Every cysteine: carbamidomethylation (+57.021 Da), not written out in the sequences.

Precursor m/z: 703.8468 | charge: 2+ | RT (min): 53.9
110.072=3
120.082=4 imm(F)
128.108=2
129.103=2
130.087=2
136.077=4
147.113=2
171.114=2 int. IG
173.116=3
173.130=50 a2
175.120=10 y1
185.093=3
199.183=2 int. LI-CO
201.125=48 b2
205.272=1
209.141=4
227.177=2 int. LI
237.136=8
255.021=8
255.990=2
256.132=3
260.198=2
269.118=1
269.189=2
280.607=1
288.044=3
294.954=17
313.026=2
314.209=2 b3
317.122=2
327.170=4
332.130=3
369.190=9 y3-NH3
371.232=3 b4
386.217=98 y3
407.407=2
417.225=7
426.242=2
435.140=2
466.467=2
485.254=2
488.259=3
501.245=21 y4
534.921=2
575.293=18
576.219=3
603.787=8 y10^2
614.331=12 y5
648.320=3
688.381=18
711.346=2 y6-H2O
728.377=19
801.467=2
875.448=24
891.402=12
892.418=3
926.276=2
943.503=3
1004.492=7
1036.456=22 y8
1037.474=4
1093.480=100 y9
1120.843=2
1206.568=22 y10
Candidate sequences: {"SLIGCFN(+0.98)LDPNR": "confident, 99%"}
Monoisotopic mass: 1405.6660 Da; Protein's organism: Homo sapiens; Neutral mass: 1405.679 Da; Order not shown by the fragments: S1-L2, C5-N7, P10-N11

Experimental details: Organism: Homo sapiens. Protein digestion was performed with trypsin. Precursors were fragmented using HCD.